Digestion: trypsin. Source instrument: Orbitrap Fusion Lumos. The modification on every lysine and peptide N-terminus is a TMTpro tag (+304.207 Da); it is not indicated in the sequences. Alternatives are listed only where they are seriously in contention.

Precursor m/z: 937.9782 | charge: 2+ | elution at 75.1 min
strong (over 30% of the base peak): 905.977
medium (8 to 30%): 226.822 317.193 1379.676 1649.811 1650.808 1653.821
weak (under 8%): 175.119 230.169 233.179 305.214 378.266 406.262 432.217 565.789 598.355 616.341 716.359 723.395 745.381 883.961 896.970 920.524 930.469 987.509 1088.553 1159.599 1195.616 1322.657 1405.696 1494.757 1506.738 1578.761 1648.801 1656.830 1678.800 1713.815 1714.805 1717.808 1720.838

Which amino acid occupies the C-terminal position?
Arginine (R)

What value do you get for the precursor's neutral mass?
1873.942 Da, calculated as (m/z − 1.00728) × 2.

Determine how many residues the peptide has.
A total of 14 residues.

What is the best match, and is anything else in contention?
TM[Oxidation]YATLEEAIDAAR (prob. 99%)

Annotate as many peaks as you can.
175.119: y1, 305.214: tag ion, 317.193: y3, 378.266: a1, 406.262: b1, 432.217: y4, 616.341: y6, 716.359: b3, 723.395: b4-CH4SO, 745.381: y7, 905.977: p-CH4SO^2, 987.509: y9, 1088.553: y10, 1159.599: y11, 1195.616: b8-CH4SO, 1322.657: y12, 1405.696: y13-CH4SO, 1494.757: b11-CH4SO

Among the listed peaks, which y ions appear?
y1, y3, y4, y6, y7, y9, y10, y11 and y12.

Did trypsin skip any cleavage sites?
It has none.